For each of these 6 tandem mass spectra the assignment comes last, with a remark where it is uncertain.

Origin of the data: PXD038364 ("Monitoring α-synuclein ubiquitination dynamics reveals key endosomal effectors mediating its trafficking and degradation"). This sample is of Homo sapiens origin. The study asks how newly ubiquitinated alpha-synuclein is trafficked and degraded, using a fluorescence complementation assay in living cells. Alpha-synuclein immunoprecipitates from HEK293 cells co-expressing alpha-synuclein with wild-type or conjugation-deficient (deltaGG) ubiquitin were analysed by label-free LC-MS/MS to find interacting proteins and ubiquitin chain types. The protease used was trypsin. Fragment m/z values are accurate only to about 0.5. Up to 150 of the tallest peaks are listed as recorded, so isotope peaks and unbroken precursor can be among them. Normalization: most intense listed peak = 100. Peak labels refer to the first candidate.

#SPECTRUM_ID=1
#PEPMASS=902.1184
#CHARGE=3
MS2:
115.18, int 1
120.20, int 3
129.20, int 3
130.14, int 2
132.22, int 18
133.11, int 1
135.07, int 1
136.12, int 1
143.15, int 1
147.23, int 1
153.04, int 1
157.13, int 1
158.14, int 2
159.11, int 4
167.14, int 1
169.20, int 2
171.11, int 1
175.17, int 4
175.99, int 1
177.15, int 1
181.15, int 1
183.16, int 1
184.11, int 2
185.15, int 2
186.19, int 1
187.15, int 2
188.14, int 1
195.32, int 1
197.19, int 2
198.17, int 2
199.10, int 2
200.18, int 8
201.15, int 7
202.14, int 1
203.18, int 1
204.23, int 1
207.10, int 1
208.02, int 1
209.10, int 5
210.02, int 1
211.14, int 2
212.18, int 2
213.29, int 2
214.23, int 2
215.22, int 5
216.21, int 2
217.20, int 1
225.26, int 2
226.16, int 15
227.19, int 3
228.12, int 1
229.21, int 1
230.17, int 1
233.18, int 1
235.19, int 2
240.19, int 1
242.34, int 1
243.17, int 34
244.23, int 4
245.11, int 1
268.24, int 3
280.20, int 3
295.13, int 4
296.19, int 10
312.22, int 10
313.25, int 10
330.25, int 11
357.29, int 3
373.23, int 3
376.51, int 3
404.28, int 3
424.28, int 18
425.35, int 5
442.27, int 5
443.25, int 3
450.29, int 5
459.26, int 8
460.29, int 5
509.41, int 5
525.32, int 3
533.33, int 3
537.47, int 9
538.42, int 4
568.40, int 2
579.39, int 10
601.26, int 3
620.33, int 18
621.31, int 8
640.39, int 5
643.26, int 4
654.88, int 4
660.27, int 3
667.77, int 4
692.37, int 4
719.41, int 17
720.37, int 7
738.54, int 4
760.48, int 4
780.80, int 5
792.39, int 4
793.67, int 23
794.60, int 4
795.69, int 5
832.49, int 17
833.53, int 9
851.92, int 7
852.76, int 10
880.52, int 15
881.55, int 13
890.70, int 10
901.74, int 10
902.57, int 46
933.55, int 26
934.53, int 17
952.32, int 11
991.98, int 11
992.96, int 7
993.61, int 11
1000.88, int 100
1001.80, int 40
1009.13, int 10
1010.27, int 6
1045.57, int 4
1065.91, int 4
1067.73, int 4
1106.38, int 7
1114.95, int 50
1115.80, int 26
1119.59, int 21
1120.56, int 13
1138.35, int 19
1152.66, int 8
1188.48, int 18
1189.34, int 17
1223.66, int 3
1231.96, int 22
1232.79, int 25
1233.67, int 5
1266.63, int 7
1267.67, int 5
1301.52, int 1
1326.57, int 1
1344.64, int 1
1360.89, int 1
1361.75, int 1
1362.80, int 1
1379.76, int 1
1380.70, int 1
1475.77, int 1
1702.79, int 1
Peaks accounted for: F immonium (120.20), W immonium (159.11), y1 (175.17), a2 (215.22), b2-NH3 (226.16), b2 (243.17), b3-H2O (312.22), b3 (330.25), y3 (404.28), b4-H2O (459.26), y4 (533.33), y5 (620.33), y5 isotope (621.31), y6 (719.41), y6 isotope (720.37), y12++ (738.54), b13++ (793.67), y7 (832.49), y7 isotope (833.53), y14++ (851.92), y8 (933.55), y8 isotope (934.53), y16++ (952.32), b16++ (993.61), y17++ (1000.88), y18++ (1114.95), y9 (1119.59), y9 isotope (1120.56), y19++ (1188.48), y20++ (1231.96), y10 (1232.79), y10 isotope (1233.67), b11 (1344.64)
Suggested sequence: NQSFC[+125.0477]PTVNLDKLWTLVSEQTR
Chance of being right: 90%
Taxon: Homo sapiens

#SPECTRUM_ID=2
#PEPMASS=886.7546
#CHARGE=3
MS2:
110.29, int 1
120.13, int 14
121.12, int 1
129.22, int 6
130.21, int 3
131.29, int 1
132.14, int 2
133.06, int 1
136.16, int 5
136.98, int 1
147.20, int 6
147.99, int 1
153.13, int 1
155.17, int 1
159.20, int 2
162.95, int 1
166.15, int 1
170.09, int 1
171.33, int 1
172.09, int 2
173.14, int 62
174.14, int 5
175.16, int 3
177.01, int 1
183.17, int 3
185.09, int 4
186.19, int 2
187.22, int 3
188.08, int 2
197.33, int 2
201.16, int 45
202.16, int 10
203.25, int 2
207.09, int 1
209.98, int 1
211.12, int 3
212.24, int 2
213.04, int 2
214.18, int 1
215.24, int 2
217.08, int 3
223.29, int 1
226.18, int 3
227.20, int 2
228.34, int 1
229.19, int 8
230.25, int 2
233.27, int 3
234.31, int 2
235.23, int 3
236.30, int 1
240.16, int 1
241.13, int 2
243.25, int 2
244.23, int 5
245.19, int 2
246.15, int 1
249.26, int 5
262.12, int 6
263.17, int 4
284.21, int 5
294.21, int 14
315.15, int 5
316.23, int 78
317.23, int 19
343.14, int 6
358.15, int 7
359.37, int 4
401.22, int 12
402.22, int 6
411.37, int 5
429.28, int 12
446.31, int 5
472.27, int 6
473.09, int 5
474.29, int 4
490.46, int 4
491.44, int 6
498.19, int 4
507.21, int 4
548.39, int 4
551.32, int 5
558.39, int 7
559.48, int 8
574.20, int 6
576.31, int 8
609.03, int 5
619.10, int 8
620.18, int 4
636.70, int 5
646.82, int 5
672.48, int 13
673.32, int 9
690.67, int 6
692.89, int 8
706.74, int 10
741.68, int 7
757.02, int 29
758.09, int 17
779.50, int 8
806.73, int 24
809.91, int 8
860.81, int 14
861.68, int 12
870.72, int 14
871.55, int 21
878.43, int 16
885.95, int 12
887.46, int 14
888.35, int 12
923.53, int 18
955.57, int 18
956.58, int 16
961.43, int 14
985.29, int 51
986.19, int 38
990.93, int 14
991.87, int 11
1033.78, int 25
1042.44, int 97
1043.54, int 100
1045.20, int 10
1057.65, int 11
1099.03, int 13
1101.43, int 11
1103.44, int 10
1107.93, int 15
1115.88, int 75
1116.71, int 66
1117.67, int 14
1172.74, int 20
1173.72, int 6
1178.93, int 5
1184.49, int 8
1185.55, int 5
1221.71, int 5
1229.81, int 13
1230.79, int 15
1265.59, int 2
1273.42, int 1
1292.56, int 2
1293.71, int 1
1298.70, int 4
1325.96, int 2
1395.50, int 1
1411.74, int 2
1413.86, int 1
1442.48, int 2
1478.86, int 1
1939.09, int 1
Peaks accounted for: F immonium (120.13), y1-H2O (129.22), Y immonium (136.16), y1 (147.20), a2 (173.14), b2-H2O (183.17), b2 (201.16), y2 (294.21), b3 (316.23), a4 (401.22), b4-H2O (411.37), b4 (429.28), y4 (507.21), a5 (548.39), b5-H2O (558.39), b5 (576.31), b11-H2O++ or b6-H2O (672.48), y11++ (706.74), y12++ (757.02), y13++ (806.73), y7 (955.57), y15++ (985.29), y16++ (1042.44), y17++ (1115.88), y9 (1184.49), y9 isotope (1185.55), y19++ (1229.81), y11 (1411.74)
Suggested sequence: SLDLFNC[+125.0477]EVTNLNDYRENVFK
Chance of being right: 90%
Taxon: Homo sapiens

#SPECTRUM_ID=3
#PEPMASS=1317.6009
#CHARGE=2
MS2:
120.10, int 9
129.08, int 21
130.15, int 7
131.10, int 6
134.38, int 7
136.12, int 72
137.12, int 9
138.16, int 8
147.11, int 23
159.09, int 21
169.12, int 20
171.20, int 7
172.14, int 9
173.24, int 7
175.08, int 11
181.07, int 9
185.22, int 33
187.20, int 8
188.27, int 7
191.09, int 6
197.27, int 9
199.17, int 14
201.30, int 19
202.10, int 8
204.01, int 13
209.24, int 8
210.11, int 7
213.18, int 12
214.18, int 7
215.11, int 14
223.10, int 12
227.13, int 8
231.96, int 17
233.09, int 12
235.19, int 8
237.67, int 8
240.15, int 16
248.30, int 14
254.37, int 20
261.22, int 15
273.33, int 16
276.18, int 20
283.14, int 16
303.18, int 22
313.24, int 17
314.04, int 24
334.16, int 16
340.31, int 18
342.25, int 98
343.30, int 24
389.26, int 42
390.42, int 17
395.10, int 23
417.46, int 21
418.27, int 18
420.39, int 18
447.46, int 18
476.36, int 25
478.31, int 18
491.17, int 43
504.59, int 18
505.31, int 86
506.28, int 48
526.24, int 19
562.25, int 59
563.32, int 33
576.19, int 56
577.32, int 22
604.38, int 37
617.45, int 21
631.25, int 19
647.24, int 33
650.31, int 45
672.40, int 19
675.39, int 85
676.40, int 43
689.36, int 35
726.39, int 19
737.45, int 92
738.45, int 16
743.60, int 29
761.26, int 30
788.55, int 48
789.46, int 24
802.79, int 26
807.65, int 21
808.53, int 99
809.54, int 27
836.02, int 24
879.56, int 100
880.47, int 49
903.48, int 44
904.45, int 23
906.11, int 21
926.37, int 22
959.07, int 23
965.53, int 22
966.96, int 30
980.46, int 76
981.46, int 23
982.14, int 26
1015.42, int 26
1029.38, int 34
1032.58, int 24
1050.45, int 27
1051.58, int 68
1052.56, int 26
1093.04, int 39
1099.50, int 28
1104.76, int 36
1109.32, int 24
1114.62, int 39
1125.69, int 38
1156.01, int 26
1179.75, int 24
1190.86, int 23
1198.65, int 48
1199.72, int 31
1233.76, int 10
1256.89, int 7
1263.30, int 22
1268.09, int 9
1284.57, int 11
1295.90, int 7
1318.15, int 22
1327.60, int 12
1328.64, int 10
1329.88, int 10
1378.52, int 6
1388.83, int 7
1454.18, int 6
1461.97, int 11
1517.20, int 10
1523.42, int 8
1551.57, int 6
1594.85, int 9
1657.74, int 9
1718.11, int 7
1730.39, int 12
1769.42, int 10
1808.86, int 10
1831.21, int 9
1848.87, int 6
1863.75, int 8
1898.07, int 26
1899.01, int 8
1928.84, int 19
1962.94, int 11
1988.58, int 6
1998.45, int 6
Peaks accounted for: F immonium (120.10), Y immonium (136.12), y1 (147.11), y2 (276.18), b2 (342.25), y3 (389.26), y4 (476.36), b3 (505.31), b4 (604.38), y6 (650.31), b5 (675.39), b5 isotope (676.40), y7 (737.45), y7 isotope (738.45), b6 (788.55), b6 isotope (789.46), y8 (808.53), y8 isotope (809.54), y9 (879.56), y9 isotope (880.47), b7 (903.48), b7 isotope (904.45), y10 or y18++ (980.46), b8-H2O (1032.58), b8 (1050.45), y11 (1051.58), y11 isotope (1052.56), b9 (1179.75), y12 (1198.65), y12 isotope (1199.72), y13 (1327.60), y13 isotope (1328.64), b15-H2O (1808.86), b16 (1898.07), b16 isotope (1899.01)
Suggested sequence: LC[+125.0477]YVALDFEQEM[+15.9949]ATAASSSSLEK
Chance of being right: 90%

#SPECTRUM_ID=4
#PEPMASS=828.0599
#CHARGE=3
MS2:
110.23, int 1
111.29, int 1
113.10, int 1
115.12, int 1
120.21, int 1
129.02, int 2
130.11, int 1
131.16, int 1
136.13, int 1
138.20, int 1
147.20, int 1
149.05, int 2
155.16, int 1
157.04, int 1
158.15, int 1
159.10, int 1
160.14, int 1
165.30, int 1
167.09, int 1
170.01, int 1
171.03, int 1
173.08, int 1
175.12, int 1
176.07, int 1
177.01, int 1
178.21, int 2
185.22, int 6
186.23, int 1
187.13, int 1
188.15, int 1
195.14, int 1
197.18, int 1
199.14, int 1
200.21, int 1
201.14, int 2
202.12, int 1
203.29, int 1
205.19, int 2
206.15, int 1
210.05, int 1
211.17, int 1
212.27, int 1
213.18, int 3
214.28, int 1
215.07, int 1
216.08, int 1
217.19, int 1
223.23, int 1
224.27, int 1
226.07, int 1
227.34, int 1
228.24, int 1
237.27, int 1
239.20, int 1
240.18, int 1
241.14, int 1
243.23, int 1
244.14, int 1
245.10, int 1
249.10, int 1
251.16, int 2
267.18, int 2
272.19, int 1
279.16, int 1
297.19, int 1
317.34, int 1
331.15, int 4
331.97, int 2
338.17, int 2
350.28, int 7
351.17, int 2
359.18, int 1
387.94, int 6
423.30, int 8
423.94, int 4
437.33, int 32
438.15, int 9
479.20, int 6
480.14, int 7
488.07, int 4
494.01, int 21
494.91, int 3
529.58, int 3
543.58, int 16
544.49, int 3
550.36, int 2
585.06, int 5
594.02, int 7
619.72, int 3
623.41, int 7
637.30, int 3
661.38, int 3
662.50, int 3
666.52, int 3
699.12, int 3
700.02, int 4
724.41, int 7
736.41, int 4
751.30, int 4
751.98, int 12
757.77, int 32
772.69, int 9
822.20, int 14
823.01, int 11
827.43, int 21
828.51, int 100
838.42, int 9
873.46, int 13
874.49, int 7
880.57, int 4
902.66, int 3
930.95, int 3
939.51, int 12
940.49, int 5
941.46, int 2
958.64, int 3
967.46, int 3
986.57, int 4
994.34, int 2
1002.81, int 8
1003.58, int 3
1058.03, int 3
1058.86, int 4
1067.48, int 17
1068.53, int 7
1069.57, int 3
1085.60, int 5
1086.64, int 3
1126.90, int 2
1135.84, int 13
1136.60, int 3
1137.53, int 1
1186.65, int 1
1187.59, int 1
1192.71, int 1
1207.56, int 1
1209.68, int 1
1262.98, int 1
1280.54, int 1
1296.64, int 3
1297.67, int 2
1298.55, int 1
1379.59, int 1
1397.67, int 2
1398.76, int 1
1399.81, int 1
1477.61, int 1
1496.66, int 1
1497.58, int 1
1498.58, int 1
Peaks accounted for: H immonium (110.23), Y immonium (136.13), y1 (175.12), a2 (185.22), b2 (213.18), b4++ (240.18), y2 (338.17), b3 (350.28), b3 isotope (351.17), y3 (437.33), y3 isotope (438.15), b4 (479.20), b9++ (494.01), b10++ (543.58), b5 (550.36), b11-H2O++ (585.06), b11++ (594.02), y5 (623.41), b6-H2O (661.38), y6 (724.41), b7 (736.41), y19+++ (757.77), b13++ (772.69), precursor-H2O+++ (822.20), y7 (838.42), b8 (873.46), b8 isotope (874.49), y15++ (902.66), y8 (939.51), y8 isotope (940.49), b9 (986.57), y17++ (1002.81), y18-H2O++ (1058.03), y18++ (1067.48), y9 (1068.53), y9 isotope (1069.57), b10 (1085.60), b10 isotope (1086.64), y19++ (1135.84), b11 (1186.65), y10 (1296.64), y10 isotope (1297.67), y11 (1397.67), y11 isotope (1398.76), y12 (1496.66), y12 isotope (1497.58)
Suggested sequence: VLHEAEGHIVTC[+125.0477]ETNTGEVYR
Chance of being right: 90%
Taxon: Homo sapiens

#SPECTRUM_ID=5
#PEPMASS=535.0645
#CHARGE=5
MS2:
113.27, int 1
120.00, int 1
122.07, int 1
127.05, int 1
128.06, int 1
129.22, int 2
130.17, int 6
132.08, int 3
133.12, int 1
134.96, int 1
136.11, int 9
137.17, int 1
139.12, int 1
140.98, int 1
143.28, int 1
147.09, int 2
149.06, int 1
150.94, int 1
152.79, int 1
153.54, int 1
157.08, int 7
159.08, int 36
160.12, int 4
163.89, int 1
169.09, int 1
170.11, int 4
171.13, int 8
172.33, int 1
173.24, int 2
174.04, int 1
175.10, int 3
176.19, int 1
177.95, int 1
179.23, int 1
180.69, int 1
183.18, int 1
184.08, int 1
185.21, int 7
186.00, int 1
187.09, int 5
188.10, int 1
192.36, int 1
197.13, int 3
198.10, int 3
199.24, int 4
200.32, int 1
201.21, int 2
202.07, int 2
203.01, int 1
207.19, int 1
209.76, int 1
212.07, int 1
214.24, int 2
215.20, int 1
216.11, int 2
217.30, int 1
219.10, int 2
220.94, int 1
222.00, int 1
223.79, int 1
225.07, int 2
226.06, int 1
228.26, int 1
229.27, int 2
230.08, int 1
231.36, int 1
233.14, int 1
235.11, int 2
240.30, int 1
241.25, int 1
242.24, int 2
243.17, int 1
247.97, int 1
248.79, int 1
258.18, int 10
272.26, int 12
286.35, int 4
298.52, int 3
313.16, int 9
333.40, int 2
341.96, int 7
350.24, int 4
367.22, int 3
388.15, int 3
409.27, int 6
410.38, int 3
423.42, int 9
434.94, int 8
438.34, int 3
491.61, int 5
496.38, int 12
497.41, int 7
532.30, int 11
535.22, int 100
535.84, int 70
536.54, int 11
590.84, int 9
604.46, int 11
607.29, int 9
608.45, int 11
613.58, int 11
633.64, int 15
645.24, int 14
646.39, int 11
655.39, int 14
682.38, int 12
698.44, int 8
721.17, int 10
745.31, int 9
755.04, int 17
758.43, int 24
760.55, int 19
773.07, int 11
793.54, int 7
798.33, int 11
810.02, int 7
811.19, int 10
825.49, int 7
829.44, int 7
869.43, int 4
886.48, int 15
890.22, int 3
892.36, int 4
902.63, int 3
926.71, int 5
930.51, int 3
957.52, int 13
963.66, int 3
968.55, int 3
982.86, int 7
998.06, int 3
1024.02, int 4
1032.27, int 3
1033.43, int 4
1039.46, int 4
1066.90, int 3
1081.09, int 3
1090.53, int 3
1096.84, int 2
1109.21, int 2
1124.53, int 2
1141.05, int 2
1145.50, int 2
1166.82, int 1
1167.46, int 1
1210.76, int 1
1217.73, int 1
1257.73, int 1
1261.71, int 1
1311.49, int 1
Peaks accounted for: none made
Suggested sequence: none found

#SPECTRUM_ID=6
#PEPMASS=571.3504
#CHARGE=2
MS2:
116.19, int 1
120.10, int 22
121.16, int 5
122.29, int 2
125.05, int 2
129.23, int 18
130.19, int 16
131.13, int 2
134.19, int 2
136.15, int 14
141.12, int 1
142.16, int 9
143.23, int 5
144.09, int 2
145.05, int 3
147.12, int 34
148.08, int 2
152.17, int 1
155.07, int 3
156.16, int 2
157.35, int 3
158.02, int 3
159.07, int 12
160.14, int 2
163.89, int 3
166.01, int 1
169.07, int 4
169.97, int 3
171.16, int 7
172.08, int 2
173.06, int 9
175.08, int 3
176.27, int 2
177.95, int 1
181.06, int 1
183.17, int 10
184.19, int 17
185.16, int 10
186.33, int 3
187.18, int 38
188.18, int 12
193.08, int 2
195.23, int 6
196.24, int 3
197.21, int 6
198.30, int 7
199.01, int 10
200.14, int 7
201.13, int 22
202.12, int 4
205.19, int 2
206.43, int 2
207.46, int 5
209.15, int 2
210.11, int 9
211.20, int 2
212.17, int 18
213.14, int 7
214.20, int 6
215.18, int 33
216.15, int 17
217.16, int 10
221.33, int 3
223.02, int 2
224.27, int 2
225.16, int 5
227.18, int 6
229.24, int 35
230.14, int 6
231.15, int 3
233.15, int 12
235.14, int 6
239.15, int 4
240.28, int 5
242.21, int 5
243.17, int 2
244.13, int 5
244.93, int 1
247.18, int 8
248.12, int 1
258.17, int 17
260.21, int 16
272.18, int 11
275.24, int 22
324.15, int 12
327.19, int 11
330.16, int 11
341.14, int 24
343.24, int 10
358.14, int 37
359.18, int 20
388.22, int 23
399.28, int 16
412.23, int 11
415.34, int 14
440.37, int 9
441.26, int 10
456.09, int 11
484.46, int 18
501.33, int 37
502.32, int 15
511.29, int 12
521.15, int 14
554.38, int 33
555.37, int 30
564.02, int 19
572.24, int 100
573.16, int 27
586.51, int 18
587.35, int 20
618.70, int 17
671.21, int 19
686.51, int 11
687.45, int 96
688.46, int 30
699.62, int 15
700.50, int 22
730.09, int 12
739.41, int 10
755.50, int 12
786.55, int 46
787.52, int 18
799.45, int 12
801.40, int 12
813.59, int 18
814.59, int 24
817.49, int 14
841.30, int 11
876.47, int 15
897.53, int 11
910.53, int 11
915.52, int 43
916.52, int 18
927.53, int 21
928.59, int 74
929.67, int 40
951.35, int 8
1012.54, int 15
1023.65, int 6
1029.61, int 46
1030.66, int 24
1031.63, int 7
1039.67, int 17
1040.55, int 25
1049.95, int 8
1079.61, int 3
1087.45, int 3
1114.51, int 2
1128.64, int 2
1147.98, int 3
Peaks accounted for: y1 (147.12), a2 (187.18), b2-H2O (197.21), b2 (215.18), y2-NH3 (258.17), y2 (275.24), b3 (343.24), y7 (686.51), y8 (799.45), y9 (927.53), y10-NH3 (1023.65), y10 (1040.55)
Suggested sequence: TIKISLPGGQK
Chance of being right: 85%
Mass error: -0.4 ppm | Taxon: Homo sapiens